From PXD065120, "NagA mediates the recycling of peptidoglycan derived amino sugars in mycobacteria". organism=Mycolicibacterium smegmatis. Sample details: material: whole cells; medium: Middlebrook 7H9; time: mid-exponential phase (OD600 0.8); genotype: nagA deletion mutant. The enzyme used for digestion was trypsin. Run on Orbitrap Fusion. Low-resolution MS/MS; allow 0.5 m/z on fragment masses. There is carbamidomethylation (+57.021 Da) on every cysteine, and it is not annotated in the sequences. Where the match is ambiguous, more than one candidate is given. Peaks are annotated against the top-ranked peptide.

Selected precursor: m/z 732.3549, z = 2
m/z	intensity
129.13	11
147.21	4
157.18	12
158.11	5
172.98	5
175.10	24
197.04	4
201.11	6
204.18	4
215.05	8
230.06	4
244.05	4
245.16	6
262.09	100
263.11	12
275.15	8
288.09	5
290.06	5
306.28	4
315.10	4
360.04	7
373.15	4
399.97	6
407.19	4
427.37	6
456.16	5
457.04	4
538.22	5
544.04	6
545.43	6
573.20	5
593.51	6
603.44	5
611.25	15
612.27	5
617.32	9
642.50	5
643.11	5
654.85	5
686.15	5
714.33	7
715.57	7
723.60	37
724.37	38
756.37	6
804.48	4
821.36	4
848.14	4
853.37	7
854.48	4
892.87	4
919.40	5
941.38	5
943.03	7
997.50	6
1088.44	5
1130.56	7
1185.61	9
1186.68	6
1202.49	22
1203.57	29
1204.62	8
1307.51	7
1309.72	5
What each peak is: 175.10 (y1 +R); 262.09 (y2 +S); 756.37 (y8); 853.37 (y9 +P); 997.50 (y11 +GS); 1307.51 (y13 +YF); 611.25 (b5); 919.40 (b9); 1202.49 (b12 +PAD); 157.18 (y1-H2O); 244.05 (y2-H2O); 245.16 (y2-NH3); 360.04 (y3-NH3); 1185.61 (b12-NH3); 129.13 (a1); 723.60 (parent-H2O^2+); 612.27 (b5 isotope); 854.48 (y9 isotope); 1186.68 (b12-NH3 isotope)
Peptide: RYFGSPPGGPADSR (99%)
Modified residues: none
Chemical formula: C64H94N20O20
Error: -0.1 ppm
Bond coverage: 7 of 13
Precursor neutral mass: 1462.695 Da